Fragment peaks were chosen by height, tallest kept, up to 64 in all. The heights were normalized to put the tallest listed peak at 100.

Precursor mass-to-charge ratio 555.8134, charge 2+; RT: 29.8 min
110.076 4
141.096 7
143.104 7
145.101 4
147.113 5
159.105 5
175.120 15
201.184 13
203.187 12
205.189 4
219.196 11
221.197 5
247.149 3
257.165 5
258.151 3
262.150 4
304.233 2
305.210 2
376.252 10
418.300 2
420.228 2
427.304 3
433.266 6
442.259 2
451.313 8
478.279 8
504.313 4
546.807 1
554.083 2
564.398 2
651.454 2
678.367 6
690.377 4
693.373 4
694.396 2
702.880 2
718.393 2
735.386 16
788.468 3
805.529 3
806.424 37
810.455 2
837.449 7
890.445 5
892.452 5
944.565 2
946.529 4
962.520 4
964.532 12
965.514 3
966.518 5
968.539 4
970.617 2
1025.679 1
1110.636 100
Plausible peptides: {"[+304.2054]-AGAEGFVR": 0.99}
PTMs: an iTRAQ 8-plex tag on the N-terminus
Error: -1.2 ppm
Bonds covered: 7 of 7
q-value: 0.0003
From protein: Protein HTATIP2 (HTATIP2, Q9BUP3)
Position in protein: 99-106
Precursor neutral mass: 1109.612 Da
Fragment assignments: 175.120 [y(1)], 478.279 [y(4)], 678.367 [y(6)], 735.386 [y(7)], 376.252 [b(1)], 433.266 [b(2)], 504.313 [b(3)], 690.377 [b(5)], 837.449 [b(6)], 257.165 [y(2)-NH3], 546.807 [precursor-H2O²⁺], 1110.636 [precursor]

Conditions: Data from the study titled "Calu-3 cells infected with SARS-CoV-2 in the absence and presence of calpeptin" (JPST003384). Sample organism: Homo sapiens. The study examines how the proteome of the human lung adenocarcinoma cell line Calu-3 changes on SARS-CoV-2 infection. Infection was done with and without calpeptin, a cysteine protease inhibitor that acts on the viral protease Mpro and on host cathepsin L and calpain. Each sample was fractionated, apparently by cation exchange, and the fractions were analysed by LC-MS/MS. Cell lysate proteins digested and fractionated (apparently cation exchange, CEX fractions); 85 min LC gradient on a TripleTOF 5600. The digesting enzyme was trypsin. Source instrument: TripleTOF 5600.